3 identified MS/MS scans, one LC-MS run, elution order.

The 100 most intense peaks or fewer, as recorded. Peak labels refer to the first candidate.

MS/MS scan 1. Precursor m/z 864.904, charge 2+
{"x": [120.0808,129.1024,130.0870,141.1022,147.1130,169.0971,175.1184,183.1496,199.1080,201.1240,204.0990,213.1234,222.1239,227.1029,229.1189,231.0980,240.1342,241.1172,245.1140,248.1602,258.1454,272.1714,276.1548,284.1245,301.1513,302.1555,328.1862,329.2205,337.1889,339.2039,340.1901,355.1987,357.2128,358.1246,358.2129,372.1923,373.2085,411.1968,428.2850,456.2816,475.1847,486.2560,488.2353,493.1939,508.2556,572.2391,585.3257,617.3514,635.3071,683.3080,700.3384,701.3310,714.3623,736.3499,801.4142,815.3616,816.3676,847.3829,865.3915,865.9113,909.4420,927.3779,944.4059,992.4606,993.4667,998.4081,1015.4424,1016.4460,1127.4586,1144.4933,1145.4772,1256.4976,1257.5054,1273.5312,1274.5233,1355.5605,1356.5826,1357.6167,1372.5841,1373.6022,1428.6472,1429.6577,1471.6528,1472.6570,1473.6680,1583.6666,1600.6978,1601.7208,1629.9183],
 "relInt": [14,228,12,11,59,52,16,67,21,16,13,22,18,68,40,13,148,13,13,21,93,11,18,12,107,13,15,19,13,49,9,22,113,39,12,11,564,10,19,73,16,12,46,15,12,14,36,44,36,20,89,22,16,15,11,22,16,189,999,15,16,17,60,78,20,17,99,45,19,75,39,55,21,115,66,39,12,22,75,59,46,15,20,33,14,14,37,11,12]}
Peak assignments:
m/z 204.0990: y2 +AN
m/z 301.1513: y3 +P
m/z 372.1923: y4 +A
m/z 700.3384: y7 +GRD
m/z 815.3616: y8 +N[Deamidated]
m/z 944.4059: y9 +E
m/z 1015.4424: y10 +A
m/z 1144.4933: y11 +E
m/z 1273.5312: y12 +E
m/z 1372.5841: y13 +V
m/z 1471.6528: y14 +V
m/z 736.3499: y14^2+
m/z 1600.6978: y15 +E
m/z 258.1454: b2 +KE
m/z 357.2128: b3 +V
m/z 456.2816: b4 +V
m/z 585.3257: b5 +E
m/z 714.3623: b6 +E
m/z 1357.6167: b12
m/z 1428.6472: b13 +A
m/z 284.1245: y3-NH3
m/z 683.3080: y7-NH3
m/z 927.3779: y9-NH3
m/z 998.4081: y10-NH3
m/z 1127.4586: y11-NH3
m/z 1256.4976: y12-NH3
m/z 1355.5605: y13-NH3
m/z 1583.6666: y15-NH3
m/z 240.1342: b2-H2O
m/z 241.1172: b2-NH3
m/z 339.2039: b3-H2O
m/z 340.1901: b3-NH3
m/z 329.2205: a3
m/z 428.2850: a4
m/z 141.1022: AP-CO internal
m/z 169.0971: AP internal
m/z 201.1240: EV-CO internal
m/z 229.1189: EV internal
m/z 328.1862: EVV internal
m/z 302.1555: y3 13C
m/z 358.2129: b3 13C
m/z 816.3676: y8 13C
m/z 1016.4460: y10 13C
m/z 1257.5054: y12-NH3 13C
m/z 1429.6577: b13 13C
m/z 1472.6570: y14 13C
m/z 1473.6680: y14 13C2
Candidate: KEVVEEAEN[Deamidated]GRDAPAN
Reliability: very high, 99%
Monoisotopic mass: 1727.7962 Da | Protein match: Prothymosin alpha (PTMA, P06454) | Protein positions: 21-36

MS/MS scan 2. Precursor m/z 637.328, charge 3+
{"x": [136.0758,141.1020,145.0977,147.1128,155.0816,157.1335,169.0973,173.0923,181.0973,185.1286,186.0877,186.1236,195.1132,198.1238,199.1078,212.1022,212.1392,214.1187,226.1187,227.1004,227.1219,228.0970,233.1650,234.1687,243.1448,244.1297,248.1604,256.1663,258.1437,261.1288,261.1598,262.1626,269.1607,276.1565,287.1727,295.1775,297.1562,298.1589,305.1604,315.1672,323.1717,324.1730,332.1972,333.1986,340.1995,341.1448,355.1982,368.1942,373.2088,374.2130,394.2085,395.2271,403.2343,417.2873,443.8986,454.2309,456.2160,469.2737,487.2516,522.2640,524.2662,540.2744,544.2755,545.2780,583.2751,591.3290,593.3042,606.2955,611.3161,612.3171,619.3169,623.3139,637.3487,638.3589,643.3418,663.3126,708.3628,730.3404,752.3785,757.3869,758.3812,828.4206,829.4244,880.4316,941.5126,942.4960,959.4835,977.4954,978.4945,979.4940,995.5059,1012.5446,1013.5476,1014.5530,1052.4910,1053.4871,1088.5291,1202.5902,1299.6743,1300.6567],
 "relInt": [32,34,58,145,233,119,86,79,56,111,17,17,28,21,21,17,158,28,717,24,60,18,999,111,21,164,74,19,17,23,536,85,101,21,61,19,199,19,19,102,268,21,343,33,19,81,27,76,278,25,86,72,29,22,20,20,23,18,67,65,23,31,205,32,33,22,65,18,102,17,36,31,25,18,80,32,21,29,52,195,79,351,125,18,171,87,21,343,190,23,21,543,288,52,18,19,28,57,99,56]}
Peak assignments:
m/z 147.1128: y1 +K
m/z 276.1565: y2 +E
m/z 373.2088: y3 +P
m/z 487.2516: y4 +N
m/z 244.1297: y4^2+
m/z 544.2755: y5 +G
m/z 643.3418: y6 +V
m/z 757.3869: y7 +N
m/z 828.4206: y8 +A
m/z 941.5126: y9 +L
m/z 1012.5446: y10 +A
m/z 258.1437: y2-H2O
m/z 355.1982: y3-H2O
m/z 256.1663: ALA internal
m/z 332.1972: FIA internal
m/z 341.1448: NPE internal
m/z 368.1942: VGNP internal
m/z 333.1986: FIA internal 13C
m/z 374.2130: y3 13C
m/z 545.2780: y5 13C
m/z 829.4244: y8 13C
m/z 1013.5476: y10 13C
m/z 1014.5530: y10 13C2
Candidate: [Carbamyl]-QHATRFIALANVGNPEK as its M+1 isotope
Reliability: high, 90%
Monoisotopic mass: 1907.9966 Da | Protein match: CWF19-like protein 1 (CWF19L1, Q69YN2) | Protein positions: 218-234
Further peaks fit a co-eluting peptide: ATAAPAGAPPQPQDLEFTK, 3+, precursor 637.33. Ions: b2 173.0923, y2 248.1604, b4 315.1672, y3 395.2271, b8 611.3161, y8 977.4954

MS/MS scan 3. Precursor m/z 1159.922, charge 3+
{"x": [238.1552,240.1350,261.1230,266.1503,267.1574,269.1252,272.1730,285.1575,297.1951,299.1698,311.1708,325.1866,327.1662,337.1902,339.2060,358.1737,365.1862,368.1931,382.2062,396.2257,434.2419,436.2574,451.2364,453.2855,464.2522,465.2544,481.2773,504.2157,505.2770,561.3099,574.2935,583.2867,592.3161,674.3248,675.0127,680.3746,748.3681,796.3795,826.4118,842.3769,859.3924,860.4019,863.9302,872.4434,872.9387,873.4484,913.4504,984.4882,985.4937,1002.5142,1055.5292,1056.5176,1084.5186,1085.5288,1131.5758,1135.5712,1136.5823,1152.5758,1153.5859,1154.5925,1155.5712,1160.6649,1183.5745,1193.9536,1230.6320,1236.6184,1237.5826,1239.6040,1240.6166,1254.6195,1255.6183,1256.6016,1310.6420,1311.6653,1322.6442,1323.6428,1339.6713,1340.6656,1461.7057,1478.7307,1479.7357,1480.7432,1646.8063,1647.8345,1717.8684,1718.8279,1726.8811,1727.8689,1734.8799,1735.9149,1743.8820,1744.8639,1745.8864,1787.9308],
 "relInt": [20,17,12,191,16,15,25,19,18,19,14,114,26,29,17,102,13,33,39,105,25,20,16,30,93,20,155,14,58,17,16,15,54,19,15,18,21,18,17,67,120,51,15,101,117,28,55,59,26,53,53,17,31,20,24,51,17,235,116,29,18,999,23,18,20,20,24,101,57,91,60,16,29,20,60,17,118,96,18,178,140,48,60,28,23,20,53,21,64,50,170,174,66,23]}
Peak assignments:
m/z 261.1230: y2 +QN
m/z 358.1737: y3 +P
m/z 583.2867: y5 +PQ
m/z 826.4118: y7 +SR
m/z 913.4504: y8 +S
m/z 1055.5292: y10 +AA
m/z 1152.5758: y11 +P
m/z 1239.6040: y12 +S
m/z 1310.6420: y13 +A
m/z 1478.7307: y15 +PA
m/z 1646.8063: y17 +PA
m/z 1743.8820: y18 +P
m/z 872.4434: y18^2+
m/z 285.1575: b3 +IGN
m/z 382.2062: b4 +P
m/z 481.2773: b5 +V
m/z 984.4882: b9
m/z 1339.6713: b13
m/z 1734.8799: b17
m/z 1135.5712: y11-NH3
m/z 1461.7057: y15-NH3
m/z 1726.8811: y18-NH3
m/z 863.9302: y18-NH3^2+
m/z 365.1862: b4-NH3
m/z 464.2522: b5-NH3
m/z 561.3099: b6-NH3
m/z 1322.6442: b13-NH3
m/z 1717.8684: b17-NH3
m/z 453.2855: a5
m/z 1311.6653: a13
m/z 240.1350: APA internal
m/z 266.1503: APP internal
m/z 269.1252: GNP internal
m/z 299.1698: LGQ internal
m/z 311.1708: NPV internal
m/z 325.1866: PQV internal
m/z 327.1662: PAAS internal
m/z 337.1902: APPA internal
m/z 368.1931: GNPV internal
m/z 396.2257: LGQP internal
m/z 434.2419: PPAPA internal
m/z 505.2770: PPAPAA internal
m/z 465.2544: b5-NH3 13C
m/z 872.9387: y18^2+ 13C
m/z 985.4937: b9 13C
m/z 1136.5823: y11-NH3 13C
m/z 1153.5859: y11 13C
m/z 1154.5925: y11 13C2
m/z 1240.6166: y12 13C
m/z 1323.6428: b13-NH3 13C
m/z 1340.6656: b13 13C
m/z 1479.7357: y15 13C
m/z 1480.7432: y15 13C2
Candidate: IGNPVPYNEGLGQPQVAPPAPAASPAASSRPQPQN
Reliability: very high, 99%
Monoisotopic mass: 3476.7437 Da | Protein match: Replication protein A 70 kDa DNA-binding subunit (RPA1, P27694) | Protein positions: 112-146

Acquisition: Source species: Homo sapiens. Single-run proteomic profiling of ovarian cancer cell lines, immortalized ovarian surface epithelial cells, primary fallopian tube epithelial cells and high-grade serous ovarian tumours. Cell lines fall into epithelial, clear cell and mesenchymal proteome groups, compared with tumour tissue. Recorded for this sample: material: cell line; strain: OVCAR3. For these spectra the fragmentation method was HCD.